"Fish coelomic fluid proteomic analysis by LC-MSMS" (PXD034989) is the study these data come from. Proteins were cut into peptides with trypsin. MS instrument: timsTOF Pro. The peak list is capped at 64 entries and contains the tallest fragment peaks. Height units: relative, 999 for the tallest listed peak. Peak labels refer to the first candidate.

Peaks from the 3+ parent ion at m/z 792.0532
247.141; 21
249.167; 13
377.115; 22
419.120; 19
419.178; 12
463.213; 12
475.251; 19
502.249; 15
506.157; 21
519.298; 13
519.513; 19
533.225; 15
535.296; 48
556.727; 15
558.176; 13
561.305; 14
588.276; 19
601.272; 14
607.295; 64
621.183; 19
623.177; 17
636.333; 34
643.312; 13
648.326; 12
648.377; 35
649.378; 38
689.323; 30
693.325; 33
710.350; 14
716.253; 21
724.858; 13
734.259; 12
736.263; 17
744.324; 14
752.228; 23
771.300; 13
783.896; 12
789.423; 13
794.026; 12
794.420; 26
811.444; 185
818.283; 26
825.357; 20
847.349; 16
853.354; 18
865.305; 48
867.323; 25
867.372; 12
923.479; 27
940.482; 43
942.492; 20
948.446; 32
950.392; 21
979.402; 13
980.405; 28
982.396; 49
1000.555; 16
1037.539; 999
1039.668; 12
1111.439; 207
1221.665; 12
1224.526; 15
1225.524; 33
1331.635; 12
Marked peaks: y4 at 535.30 | y5 at 648.38 | y6 at 811.44 | y7 at 940.48 | y8 at 1037.54 | b2 at 247.14 | b6 at 693.33 | b7 at 853.35 | b8 at 982.40 | b9 at 1111.44 | b10 at 1224.53 | y6-NH3 at 794.42 | b5-H2O at 588.28 | a7 at 825.36 | int C[Carbamidomethyl]EE at 419.12 | int SC[Carbamidomethyl]EE at 506.16
Peptide candidates:
1) VFIMDSC[Carbamidomethyl]EELIPEYLNFVR (0.99)
PTMs: carbamidomethylation on C7
Calculated monoisotopic mass: 2373.1385 Da
Matched intensity: 65%
Backbone bonds with an ion: 11 of 18
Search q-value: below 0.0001
Neutral mass: 2373.138 Da